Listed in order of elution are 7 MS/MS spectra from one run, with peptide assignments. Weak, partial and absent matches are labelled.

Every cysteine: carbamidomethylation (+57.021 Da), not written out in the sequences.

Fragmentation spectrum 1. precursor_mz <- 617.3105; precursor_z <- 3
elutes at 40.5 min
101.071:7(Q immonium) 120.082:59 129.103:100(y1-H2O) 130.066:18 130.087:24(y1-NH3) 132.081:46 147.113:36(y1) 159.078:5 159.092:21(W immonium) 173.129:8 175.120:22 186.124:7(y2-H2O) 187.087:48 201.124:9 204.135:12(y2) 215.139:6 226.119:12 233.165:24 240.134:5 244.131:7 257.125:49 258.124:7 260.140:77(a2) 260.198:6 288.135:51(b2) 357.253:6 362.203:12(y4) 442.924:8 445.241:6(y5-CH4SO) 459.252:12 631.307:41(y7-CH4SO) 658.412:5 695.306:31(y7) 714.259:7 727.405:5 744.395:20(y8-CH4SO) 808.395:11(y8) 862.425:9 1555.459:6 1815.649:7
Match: TWIDKQGNVLGEM[Oxidation]GTGK
Reliability: 0.90
Error: +3.1 ppm
Intensity explained: 54%
Residues whose order the peaks leave open: T1-W2, I3-V9, G11-M13, G14-T15

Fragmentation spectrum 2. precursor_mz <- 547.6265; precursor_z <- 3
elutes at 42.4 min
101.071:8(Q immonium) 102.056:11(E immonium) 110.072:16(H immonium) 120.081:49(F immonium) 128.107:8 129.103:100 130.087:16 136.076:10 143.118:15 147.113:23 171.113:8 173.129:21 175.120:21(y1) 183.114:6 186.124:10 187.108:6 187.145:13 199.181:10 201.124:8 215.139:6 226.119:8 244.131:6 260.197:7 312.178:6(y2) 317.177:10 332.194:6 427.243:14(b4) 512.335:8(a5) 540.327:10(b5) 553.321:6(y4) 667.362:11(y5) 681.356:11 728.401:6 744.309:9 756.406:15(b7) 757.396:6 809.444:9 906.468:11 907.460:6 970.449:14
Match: RGVNLSEAFNQIHR
Reliability: 0.99
Error: +2.1 ppm
Intensity explained: 32%
Residues whose order the peaks leave open: R1-N4, S6-E7, A8-F9, Q11-I12

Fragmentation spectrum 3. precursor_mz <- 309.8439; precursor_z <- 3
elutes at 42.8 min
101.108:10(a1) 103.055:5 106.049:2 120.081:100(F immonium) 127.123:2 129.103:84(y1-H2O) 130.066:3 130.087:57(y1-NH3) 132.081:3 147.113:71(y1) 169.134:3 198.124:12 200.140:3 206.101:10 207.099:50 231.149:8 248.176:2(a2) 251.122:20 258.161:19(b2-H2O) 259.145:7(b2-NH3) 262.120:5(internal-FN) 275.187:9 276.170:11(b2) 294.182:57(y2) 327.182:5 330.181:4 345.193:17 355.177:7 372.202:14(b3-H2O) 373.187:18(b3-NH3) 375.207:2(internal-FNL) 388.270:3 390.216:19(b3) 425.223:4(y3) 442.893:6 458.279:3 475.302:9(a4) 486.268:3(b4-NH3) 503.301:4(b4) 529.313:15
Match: KFNLMFK
Reliability: 0.99
Error: +5.5 ppm
Intensity explained: 72%
Residues whose order the peaks leave open: K1-F2

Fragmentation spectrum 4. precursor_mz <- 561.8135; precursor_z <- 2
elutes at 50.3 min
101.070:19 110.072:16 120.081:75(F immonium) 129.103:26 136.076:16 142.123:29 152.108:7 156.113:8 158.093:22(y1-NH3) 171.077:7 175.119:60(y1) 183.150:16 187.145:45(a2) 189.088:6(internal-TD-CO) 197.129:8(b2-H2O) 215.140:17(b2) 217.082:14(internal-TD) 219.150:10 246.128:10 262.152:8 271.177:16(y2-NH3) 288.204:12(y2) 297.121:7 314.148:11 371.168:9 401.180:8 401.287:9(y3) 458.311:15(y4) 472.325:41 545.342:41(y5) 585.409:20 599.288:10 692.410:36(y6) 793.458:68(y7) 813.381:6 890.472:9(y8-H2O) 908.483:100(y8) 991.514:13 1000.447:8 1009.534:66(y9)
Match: ITDTFSGIIR
Reliability: 0.99
Error: +3.9 ppm
Intensity explained: 67%
Residues whose order the peaks leave open: none
Likely co-fragmented peptide: NAQSPIQDNQIALIR, charge 3, m/z 560.98; its peaks: 314.148 [b3] | 401.180 [b4] | 472.325 [y4] | 585.409 [y5]

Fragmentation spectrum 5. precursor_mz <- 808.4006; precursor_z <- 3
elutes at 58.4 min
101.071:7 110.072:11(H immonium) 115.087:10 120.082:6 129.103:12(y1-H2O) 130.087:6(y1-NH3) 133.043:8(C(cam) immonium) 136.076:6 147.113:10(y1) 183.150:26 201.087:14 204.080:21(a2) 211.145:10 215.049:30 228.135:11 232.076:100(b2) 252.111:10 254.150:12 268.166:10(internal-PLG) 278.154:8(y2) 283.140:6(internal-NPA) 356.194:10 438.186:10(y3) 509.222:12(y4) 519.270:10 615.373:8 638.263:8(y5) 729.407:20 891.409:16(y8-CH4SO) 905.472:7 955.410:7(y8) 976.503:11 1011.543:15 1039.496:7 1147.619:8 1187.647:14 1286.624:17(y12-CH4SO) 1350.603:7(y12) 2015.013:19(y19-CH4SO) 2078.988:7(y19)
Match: ACIPLGPLHNPANIM[Oxidation]GIEACMK
Reliability: 0.90
Error: +7.0 ppm
Intensity explained: 54%
Residues whose order the peaks leave open: A1-C2, P4-N10, P11-I14, M15-I17

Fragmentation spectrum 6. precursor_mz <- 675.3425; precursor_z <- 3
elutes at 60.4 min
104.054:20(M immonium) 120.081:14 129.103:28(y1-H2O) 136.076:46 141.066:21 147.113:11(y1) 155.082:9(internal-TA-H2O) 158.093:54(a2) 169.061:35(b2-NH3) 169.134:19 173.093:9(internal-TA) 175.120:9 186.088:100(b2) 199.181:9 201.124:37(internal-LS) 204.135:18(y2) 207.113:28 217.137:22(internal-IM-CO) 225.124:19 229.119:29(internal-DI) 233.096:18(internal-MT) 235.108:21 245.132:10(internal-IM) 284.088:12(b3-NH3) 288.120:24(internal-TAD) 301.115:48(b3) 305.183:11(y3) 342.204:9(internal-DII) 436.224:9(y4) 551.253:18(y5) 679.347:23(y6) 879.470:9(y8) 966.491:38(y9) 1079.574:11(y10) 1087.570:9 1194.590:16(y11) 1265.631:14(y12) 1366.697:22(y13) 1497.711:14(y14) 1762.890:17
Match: NADIIMTADLSSIKDMTGK
Reliability: 0.99
Error: +4.5 ppm
Intensity explained: 76%
Residues whose order the peaks leave open: N1-A2, S12-I13

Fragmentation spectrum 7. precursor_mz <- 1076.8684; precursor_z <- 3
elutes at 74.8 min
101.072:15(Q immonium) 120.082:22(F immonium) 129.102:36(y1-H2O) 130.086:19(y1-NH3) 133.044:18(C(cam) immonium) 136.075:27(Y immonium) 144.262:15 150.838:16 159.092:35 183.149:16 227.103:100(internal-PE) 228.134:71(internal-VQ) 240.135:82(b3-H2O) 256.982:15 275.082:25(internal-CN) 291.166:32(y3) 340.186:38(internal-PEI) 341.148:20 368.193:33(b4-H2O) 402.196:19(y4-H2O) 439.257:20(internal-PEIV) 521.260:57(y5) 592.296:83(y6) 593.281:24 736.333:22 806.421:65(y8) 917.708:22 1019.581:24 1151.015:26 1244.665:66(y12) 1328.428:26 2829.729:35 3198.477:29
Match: GTVQIFADYKEMLDVCNPEIVTIATESGK
Reliability: 0.60
Next best: something unlisted (0.40)

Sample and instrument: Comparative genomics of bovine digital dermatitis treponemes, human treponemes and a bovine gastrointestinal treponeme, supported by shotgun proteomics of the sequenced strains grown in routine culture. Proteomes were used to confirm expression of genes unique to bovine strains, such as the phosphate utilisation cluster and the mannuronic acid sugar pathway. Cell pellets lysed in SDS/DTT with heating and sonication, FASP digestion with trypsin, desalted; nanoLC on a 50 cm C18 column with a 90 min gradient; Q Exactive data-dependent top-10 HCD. The sample: material: cell pellet. Digestion protease: trypsin. Run on Q Exactive.